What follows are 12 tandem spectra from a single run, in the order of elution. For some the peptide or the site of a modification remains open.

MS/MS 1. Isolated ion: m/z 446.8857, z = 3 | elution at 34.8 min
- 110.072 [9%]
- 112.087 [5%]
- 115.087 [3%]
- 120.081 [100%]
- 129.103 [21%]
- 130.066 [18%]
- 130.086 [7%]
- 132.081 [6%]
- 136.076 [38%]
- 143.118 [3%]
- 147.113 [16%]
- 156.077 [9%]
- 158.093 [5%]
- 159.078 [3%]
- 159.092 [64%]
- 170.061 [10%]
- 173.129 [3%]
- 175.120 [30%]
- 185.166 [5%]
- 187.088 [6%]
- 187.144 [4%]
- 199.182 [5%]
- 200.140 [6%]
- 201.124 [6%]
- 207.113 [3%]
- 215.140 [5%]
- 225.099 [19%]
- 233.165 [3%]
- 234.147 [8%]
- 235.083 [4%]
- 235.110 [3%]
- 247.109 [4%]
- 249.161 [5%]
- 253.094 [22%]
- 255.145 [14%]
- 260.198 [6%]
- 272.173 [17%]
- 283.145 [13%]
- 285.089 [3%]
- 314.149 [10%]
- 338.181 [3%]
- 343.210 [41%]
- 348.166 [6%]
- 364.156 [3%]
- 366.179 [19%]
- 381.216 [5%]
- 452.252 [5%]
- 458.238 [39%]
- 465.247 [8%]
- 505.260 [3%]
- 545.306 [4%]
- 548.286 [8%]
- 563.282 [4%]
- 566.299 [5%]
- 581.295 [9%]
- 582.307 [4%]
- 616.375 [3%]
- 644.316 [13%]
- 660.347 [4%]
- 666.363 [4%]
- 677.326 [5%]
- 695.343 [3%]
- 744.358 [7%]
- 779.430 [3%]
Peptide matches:
1) N[+0.9840]HIVTEWDAPR	0.99
Elemental formula: C59H87N17O19 | Backbone bonds with an ion: 9 of 10 | Residues whose order the peaks leave open: N1-H2
Fragment ions:
* 175.12 = y1
* 272.17 = y2
* 343.21 = y3
* 458.24 = y4
* 644.32 = y5
* 253.09 = b2
* 366.18 = b3
* 465.25 = b4
* 566.30 = b5
* 695.34 = b6
* 158.09 = y1-NH3
* 255.15 = y2-NH3
* 314.15 = y5-NH3++
* 235.08 = b2-H2O
* 548.29 = b5-H2O
* 677.33 = b6-H2O
* 225.10 = a2
* 338.18 = a3
* 173.13 = int(VT-CO)
* 201.12 = int(VT)
* 110.07 = immonium H
* 112.09 = immonium R-NH3
* 159.09 = immonium W

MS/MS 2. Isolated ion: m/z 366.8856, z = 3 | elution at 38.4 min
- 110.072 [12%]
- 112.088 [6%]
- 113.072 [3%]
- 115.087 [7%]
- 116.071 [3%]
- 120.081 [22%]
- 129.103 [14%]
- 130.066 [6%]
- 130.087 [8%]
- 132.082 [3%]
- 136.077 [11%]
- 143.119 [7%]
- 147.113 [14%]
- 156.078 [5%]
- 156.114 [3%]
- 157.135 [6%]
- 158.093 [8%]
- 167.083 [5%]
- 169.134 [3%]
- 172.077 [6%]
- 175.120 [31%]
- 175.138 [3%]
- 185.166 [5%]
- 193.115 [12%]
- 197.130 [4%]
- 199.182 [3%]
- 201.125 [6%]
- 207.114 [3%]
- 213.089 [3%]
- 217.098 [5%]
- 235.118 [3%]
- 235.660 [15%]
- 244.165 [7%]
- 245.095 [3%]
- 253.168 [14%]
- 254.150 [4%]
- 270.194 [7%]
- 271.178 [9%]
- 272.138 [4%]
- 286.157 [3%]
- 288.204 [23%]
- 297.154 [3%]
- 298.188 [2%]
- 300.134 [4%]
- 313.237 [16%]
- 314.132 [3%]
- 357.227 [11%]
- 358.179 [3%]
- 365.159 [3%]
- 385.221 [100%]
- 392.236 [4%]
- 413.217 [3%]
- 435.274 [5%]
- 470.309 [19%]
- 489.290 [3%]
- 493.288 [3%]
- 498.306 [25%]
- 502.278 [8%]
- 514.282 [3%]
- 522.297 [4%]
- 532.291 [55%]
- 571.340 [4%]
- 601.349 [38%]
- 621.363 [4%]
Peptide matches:
1) LRDLPS[-18.0106]FLR	0.85
2) none of these	0.15
Elemental formula: C51H83N15O12 | Backbone bonds with an ion: 7 of 8 | Residues whose order the peaks leave open: P5-S6
Fragment ions:
* 175.12 = y1
* 288.20 = y2
* 435.27 = y3
* 601.35 = y5
* 493.29 = y8++
* 270.19 = b2
* 385.22 = b3
* 193.12 = b3++
* 498.31 = b4
* 158.09 = y1-NH3
* 271.18 = y2-NH3
* 253.17 = b2-NH3
* 357.23 = a3
* 470.31 = a4
* 167.08 = int(PS[-18.0106])
* 217.10 = int(S[-18.0106]F)
* 272.14 = int(RD)
* 112.09 = immonium R-NH3
* 120.08 = immonium F

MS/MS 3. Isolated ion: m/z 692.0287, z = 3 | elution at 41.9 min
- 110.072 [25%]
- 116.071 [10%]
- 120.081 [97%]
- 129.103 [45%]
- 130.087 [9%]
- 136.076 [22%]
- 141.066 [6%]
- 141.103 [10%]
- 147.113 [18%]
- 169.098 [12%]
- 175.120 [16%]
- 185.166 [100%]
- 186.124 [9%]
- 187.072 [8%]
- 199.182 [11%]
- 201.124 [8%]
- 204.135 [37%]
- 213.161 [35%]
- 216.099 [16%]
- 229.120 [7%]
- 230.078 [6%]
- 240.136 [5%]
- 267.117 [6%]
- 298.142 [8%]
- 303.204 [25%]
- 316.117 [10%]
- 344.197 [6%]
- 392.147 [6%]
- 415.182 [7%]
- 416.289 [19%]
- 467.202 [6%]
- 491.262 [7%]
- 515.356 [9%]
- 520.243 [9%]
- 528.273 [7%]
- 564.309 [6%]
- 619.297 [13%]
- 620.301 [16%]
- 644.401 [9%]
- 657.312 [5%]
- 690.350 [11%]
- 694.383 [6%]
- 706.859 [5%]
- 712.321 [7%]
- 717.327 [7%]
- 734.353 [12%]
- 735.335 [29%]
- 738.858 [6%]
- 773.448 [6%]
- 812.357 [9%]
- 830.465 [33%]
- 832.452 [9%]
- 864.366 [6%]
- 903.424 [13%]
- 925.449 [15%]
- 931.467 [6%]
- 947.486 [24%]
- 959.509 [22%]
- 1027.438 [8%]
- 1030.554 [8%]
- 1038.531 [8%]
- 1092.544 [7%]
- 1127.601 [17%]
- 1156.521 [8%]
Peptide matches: unidentified

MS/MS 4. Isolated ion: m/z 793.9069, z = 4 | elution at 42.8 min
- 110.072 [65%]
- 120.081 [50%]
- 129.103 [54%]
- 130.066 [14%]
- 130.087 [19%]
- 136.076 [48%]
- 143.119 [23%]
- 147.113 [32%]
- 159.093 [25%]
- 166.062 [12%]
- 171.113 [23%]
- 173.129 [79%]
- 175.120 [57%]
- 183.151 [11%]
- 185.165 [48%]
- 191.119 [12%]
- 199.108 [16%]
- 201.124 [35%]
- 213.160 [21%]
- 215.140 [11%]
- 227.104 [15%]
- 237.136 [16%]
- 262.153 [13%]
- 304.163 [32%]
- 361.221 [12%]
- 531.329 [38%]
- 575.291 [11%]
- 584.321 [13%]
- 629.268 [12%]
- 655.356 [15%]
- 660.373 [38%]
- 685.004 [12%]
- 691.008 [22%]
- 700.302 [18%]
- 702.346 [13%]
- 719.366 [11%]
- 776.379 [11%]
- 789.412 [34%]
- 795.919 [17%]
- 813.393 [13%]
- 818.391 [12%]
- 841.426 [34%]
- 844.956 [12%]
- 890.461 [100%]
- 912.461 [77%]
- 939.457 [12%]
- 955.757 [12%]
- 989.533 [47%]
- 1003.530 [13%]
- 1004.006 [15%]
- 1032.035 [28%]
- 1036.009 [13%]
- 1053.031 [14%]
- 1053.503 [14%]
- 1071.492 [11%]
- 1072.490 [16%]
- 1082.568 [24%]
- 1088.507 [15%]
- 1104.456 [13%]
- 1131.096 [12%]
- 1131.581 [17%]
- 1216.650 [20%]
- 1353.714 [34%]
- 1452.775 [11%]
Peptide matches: unassigned

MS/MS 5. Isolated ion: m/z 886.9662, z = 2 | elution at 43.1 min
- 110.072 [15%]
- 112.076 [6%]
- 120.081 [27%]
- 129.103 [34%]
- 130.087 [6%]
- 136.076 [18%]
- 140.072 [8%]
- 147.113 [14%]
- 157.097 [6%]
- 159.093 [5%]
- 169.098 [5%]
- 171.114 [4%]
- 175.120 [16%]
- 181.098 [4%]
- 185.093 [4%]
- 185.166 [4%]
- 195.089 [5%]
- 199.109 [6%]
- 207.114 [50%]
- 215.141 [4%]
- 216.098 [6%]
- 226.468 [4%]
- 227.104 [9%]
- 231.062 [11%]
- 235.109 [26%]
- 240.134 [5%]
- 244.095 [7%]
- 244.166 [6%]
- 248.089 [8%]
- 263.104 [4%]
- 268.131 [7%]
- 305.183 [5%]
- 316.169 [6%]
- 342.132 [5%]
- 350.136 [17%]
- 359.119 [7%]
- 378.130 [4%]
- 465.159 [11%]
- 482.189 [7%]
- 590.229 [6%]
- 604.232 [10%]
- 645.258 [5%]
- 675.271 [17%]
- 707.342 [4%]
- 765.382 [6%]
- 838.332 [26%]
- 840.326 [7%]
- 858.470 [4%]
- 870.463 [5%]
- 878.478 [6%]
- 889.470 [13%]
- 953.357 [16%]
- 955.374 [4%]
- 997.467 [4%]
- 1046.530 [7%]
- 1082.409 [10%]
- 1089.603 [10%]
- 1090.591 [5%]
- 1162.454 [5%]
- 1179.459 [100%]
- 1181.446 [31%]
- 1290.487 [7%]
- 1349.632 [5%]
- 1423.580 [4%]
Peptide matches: no peptide assigned

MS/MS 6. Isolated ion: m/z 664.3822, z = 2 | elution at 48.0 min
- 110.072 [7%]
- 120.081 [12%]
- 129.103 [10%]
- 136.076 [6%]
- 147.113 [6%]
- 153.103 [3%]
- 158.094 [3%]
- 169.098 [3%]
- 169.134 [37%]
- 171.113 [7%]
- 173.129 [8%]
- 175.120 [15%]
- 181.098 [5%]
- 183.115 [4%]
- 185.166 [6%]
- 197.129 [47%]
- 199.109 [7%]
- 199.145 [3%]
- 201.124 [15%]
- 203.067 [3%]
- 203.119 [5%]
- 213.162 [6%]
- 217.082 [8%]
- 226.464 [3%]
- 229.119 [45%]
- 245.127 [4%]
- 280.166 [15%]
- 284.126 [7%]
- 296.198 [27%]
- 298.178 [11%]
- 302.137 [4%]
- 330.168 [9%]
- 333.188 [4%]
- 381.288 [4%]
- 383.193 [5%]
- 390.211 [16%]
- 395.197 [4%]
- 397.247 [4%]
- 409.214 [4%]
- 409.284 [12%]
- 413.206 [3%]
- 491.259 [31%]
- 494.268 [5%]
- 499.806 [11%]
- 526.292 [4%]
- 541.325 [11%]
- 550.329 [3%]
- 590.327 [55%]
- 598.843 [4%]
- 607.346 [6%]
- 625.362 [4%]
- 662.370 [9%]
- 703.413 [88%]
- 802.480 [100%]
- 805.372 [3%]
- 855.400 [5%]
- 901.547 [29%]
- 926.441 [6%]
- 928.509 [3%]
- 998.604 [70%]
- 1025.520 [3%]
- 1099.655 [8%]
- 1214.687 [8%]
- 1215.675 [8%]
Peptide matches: unknown

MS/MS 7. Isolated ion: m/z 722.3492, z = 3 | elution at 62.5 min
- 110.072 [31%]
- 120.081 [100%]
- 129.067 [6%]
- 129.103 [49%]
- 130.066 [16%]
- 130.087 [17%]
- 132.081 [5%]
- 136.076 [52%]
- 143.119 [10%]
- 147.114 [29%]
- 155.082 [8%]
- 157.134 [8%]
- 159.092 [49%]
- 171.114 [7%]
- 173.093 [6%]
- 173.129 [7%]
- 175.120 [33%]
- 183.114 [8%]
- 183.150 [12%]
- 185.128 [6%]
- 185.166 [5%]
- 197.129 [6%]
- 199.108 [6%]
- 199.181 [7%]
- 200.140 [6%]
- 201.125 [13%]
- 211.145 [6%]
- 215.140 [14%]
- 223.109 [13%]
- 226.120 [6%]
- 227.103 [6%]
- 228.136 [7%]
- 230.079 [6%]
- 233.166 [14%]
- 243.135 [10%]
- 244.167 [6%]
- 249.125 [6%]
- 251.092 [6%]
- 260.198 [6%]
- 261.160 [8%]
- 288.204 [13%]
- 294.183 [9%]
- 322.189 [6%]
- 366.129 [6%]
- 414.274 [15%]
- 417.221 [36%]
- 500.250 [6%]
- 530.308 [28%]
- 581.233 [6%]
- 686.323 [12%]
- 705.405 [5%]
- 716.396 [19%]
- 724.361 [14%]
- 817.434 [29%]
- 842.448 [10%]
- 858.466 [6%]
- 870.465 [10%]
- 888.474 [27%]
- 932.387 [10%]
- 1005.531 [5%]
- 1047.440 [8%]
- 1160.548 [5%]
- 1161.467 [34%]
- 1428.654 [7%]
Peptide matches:
1) VRDEWMDNDLATWIGANR selected as M+3	0.90
Elemental formula: C93H140N28O30S | Backbone bonds with an ion: 10 of 17 | Residues whose order the peaks leave open: V1-E4, M6-D7, N8-D9, G15-N17
Fragment ions:
* 175.12 = y1
* 417.22 = y4
* 530.31 = y5
* 716.40 = y6
* 817.43 = y7
* 888.47 = y8
* 500.25 = b4
* 686.32 = b5
* 932.39 = b7
* 1161.47 = b9
* 581.23 = b9++
* 870.47 = y8-H2O
* 159.09 = immonium W

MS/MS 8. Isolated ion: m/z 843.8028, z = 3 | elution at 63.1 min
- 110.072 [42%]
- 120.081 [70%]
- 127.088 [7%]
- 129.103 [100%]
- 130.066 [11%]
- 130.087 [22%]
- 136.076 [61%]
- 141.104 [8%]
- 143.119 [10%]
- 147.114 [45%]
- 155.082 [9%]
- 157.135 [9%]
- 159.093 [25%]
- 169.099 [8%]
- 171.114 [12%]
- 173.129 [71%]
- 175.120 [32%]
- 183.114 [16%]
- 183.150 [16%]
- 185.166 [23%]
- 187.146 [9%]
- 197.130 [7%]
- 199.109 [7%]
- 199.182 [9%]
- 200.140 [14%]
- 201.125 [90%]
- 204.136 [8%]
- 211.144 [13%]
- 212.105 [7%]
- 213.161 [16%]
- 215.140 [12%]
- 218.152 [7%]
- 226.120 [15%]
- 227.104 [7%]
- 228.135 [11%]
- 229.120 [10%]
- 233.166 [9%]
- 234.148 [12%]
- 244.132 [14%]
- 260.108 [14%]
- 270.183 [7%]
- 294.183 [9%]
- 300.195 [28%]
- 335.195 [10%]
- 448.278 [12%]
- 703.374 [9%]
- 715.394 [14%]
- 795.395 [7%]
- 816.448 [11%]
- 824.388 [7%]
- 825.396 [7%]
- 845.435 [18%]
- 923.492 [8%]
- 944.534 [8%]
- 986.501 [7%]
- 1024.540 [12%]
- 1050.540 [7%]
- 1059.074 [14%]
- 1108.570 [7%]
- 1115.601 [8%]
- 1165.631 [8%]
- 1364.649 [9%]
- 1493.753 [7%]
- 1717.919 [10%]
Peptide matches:
1) TVVLGVDKPGAQLNLNSFEVLTSK	0.90
Elemental formula: C113H189N29O36 | Backbone bonds with an ion: 9 of 23 | Residues whose order the peaks leave open: T1-V2, G5-K8, P9-L15, N16-V20
Fragment ions:
* 147.11 = y1
* 234.15 = y2
* 335.20 = y3
* 448.28 = y4
* 1024.54 = y9
* 1717.92 = y16
* 1059.07 = y20++
* 1115.60 = y21++
* 201.13 = b2
* 300.20 = b3
* 129.10 = y1-H2O
* 130.09 = y1-NH3
* 159.09 = y3-H2O++
* 183.11 = b2-H2O
* 173.13 = a2
* 127.09 = int(PG-CO)
* 143.12 = int(LG-CO)
* 155.08 = int(PG)
* 171.11 = int(LG)
* 185.17 = int(VL-CO)
* 187.15 = int(LT-CO)
* 197.13 = int(LT-H2O)
* 200.14 = int(LN-CO)
* 213.16 = int(VL)
* 215.14 = int(LT)
* 226.12 = int(PGA)
* 228.14 = int(LN)
* 229.12 = int(EV)
* 244.13 = int(DK)
* 270.18 = int(VLG)
* 120.08 = immonium F

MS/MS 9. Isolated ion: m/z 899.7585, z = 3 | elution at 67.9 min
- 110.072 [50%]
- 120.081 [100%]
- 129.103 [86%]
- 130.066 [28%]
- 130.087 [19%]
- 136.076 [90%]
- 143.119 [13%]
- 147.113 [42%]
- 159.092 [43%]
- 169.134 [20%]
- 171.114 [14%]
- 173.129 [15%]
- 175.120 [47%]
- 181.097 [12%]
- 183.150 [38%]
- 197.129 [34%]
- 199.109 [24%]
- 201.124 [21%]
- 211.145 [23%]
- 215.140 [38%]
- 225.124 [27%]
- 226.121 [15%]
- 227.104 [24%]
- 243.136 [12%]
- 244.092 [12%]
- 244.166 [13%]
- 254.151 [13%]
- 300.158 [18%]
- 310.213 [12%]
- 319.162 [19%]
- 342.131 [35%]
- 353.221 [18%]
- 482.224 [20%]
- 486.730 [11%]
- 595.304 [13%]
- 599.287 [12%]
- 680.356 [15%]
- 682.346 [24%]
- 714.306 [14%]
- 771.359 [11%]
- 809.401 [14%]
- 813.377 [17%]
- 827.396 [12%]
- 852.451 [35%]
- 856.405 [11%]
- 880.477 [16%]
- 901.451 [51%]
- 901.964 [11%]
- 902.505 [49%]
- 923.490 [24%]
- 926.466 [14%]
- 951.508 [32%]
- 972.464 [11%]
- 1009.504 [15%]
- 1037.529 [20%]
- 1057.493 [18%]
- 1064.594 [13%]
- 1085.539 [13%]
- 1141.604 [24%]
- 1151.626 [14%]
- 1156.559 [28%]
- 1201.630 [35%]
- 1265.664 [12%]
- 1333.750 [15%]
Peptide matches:
1) VPPEFQDLTEPEDYNAGLSLYGDK	0.85
2) none of these	0.15
Elemental formula: C121H177N27O43 | Backbone bonds with an ion: 12 of 23 | Residues whose order the peaks leave open: V1-P2, P3-D7, T9-E10, P11-Y14, G17-L18, G22-D23
Fragment ions:
* 147.11 = y1
* 319.16 = y3
* 482.22 = y4
* 595.30 = y5
* 682.35 = y6
* 852.45 = y8
* 923.49 = y9
* 1037.53 = y10
* 771.36 = y14++
* 197.13 = b2
* 813.38 = b7
* 926.47 = b8
* 1156.56 = b10
* 129.10 = y1-H2O
* 130.09 = y1-NH3
* 1009.50 = b9-H2O
* 169.13 = a2
* 342.13 = int(PED)
* 599.29 = int(PPEFQ)
* 120.08 = immonium F
* 136.08 = immonium Y

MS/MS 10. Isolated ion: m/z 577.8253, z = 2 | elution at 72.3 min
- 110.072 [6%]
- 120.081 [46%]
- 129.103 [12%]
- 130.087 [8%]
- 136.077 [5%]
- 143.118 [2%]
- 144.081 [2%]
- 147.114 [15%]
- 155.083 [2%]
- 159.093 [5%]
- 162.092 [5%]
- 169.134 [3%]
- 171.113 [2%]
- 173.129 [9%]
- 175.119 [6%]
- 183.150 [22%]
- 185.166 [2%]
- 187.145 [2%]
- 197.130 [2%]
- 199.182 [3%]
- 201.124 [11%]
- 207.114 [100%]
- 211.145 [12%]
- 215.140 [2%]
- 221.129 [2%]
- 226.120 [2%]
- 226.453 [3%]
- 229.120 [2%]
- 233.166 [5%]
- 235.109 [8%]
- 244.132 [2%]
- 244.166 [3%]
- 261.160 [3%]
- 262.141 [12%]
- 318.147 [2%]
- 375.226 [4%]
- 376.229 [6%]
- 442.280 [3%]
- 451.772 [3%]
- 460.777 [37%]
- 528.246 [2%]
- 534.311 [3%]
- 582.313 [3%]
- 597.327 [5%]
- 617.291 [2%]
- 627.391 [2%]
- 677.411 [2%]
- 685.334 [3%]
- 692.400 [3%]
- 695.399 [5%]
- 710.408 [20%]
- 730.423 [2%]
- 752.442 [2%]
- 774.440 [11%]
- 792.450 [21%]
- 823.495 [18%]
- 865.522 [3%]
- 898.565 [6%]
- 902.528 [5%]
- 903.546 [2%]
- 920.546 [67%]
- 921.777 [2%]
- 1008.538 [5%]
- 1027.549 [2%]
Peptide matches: unknown

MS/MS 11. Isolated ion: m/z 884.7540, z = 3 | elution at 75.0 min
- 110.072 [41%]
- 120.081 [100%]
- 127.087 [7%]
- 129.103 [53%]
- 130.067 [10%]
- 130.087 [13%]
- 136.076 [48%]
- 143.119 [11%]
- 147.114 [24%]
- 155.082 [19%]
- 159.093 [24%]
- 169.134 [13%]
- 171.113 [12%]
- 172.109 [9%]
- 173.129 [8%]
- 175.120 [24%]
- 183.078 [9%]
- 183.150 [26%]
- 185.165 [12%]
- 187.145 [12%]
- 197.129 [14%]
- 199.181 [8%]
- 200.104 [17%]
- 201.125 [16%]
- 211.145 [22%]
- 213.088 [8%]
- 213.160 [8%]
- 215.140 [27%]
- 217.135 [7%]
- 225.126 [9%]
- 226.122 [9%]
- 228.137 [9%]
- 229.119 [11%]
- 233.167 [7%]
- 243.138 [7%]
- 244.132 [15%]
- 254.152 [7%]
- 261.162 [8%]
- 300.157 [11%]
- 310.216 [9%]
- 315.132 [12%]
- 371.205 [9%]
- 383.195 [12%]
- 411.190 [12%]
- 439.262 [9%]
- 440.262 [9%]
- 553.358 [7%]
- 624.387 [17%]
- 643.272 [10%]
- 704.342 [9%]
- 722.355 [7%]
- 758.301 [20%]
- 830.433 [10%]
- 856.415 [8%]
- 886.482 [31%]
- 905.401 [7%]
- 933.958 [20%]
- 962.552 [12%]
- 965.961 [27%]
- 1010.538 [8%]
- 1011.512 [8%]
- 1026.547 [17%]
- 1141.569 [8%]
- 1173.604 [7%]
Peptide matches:
1) QADLFFPPDFADDFPVSMQISHK	0.80
2) QADLFFPPDFADDFPVAM[+15.9949]QISHK	0.05
Fragment ions for the first candidate:
* 147.11 = y1
* 371.21 = y3
* 1026.55 = y9
* 965.96 = y17++
* 200.10 = b2
* 315.13 = b3
* 722.36 = b6
* 129.10 = y1-H2O
* 130.09 = y1-NH3
* 183.08 = b2-NH3
* 411.19 = b4-NH3
* 704.34 = b6-H2O
* 172.11 = a2
* 300.16 = int(ADL)
* 643.27 = int(PPDFAD)
* 110.07 = immonium H
* 120.08 = immonium F

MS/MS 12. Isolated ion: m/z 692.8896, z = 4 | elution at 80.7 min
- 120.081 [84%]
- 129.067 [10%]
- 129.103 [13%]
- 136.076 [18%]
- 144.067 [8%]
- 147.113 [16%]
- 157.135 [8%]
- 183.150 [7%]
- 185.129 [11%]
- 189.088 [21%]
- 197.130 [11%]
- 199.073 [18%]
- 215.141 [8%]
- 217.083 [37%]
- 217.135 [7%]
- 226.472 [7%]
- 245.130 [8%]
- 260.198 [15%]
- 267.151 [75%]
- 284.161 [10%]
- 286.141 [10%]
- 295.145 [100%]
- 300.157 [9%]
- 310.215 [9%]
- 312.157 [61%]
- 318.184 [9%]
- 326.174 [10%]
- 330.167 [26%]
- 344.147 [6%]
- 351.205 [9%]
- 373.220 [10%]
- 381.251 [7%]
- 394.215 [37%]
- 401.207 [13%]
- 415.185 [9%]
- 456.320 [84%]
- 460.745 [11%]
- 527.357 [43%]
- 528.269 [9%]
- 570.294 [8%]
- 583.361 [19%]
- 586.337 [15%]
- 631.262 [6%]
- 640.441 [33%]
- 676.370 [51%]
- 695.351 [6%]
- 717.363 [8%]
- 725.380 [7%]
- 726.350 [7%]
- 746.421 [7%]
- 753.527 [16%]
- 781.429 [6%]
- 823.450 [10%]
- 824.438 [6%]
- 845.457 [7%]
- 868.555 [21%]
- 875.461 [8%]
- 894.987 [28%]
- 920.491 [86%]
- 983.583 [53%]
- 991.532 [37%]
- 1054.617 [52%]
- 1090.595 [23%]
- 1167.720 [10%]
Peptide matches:
1) QLNRPVIVASQLLESMIEYPIPTR selected as M+1	0.55
2) none of these	0.45
Fragment ions:
* 373.22 = y3
* 583.36 = y5
* 746.42 = y6
* 875.46 = y7
* 781.43 = y13++
* 845.46 = y14++
* 136.08 = immonium Y

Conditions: The proteins had been digested by trypsin. The peptide ions were fragmented by HCD.